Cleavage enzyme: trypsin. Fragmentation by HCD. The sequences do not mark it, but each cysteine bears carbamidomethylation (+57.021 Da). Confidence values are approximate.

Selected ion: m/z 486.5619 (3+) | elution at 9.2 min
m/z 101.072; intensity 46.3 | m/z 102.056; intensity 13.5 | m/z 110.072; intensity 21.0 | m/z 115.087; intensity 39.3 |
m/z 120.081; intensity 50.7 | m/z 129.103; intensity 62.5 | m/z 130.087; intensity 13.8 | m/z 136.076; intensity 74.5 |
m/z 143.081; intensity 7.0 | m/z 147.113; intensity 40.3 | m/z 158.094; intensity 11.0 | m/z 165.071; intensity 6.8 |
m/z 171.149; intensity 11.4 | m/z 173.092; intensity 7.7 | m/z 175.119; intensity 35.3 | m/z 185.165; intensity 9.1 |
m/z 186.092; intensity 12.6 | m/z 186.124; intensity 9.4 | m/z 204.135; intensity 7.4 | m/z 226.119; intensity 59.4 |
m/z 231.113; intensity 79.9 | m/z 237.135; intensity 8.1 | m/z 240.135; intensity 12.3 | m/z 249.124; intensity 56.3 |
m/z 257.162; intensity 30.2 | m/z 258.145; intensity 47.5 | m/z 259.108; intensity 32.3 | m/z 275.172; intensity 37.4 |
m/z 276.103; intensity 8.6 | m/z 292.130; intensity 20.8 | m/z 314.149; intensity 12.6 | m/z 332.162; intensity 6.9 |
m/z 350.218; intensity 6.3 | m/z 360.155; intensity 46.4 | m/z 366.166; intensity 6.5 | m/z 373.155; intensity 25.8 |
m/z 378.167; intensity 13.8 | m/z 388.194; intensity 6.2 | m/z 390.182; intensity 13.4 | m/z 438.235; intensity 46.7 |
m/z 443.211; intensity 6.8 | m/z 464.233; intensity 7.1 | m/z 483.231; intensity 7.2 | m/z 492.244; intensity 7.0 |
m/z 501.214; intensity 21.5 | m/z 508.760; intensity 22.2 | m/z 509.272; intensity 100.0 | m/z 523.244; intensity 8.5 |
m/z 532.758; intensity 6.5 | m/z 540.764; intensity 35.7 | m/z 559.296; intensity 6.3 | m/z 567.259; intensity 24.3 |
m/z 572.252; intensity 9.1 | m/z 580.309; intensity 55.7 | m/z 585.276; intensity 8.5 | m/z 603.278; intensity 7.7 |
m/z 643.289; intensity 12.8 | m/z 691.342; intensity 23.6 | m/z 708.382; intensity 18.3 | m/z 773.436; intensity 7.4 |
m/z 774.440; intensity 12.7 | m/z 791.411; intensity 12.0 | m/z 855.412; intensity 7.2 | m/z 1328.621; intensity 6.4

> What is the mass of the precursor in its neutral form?
1456.664 Da [(m/z − 1.00728) × 3].

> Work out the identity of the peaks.
147.113 → y1 +K
275.172 → y2 +Q
438.235 → y3 +Y
509.272 → y4 +A
580.309 → y5 +A
855.412 → y7 +M(ox)Q
540.764 → y9++ +PQ
1328.621 → y11 +FT
378.167 → b3 +EFT
603.278 → b5 +PQ
129.103 → y1-H2O
130.087 → y1-NH3
257.162 → y2-H2O
258.145 → y2-NH3
691.342 → y6-NH3
791.411 → y7-CH4SO
508.760 → y9-CH4SO++
259.108 → b2-H2O
360.155 → b3-H2O
102.056 → a1
249.124 → a2
115.087 → internal AA-CO
143.081 → internal AA
226.119 → internal PQ
276.103 → internal QM(ox)
292.130 → internal YQ
373.155 → internal PQM(ox)
501.214 → internal PQM(ox)Q
572.252 → internal PQM(ox)QA
643.289 → internal PQM(ox)QAA
101.072 → immonium Q
120.081 → immonium F
136.076 → immonium Y

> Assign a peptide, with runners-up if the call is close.
EFTPQM(ox)QAAYQK (very strong)